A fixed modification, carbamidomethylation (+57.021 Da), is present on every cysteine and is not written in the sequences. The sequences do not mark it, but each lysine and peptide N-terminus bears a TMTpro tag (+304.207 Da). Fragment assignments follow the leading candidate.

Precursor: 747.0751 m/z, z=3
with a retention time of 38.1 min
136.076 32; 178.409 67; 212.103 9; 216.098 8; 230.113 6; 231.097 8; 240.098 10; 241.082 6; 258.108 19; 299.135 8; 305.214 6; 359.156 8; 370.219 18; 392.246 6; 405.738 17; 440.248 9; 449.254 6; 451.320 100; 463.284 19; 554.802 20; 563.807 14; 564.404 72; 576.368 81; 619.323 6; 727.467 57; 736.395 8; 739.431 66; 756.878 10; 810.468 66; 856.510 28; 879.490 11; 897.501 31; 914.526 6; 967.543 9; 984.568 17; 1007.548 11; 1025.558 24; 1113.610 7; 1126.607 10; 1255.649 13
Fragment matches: Imm-Y = 136.076; internal-QT-H2O = 212.103; internal-SQ = 216.098; internal-QT = 230.113; internal-TE = 231.097; internal-EQ-H2O = 240.098; internal-EQ = 258.108; whole tag = 305.214; internal-QTE = 359.156; b1 = 392.246; y1 = 451.320; b2 = 463.284; y2 = 564.404; b3 = 576.368; y3 = 727.467; b4 = 739.431; b5 = 810.468; y4 = 856.510; b6-H2O = 879.490; b6 = 897.501; y5-NH3 = 967.543; y5 = 984.568; b7-H2O = 1007.548; b7 = 1025.558; y6 = 1113.610; b8 = 1126.607; b9 = 1255.649
Proposed peptide: SAIYASQTEQEYLK (0.99)
Modifications: only the fixed ones; Chemical formula: C88[13C]14H161N19[15N]4O32; Monoisotopic mass: 2238.2029 Da; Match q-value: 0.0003; Source protein: Protein SAAL1 (SAAL1, Q96ER3); Location: 331-344; Measured neutral mass: 2238.203 Da

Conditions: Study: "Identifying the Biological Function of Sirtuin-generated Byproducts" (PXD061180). The origin of the sample is Homo sapiens. Sample conditions: strain: HCT116; material: cell lysate; extract: soluble fraction after 48-58 °C heat gradient; multiplexed treatments: water control, O-acetyl-ADP-ribose, ADP-ribose, nicotinamide, NAD, AMP (1 mM each). The protease here was trypsin. Which instrument and fragmentation? Orbitrap Fusion Lumos and HCD.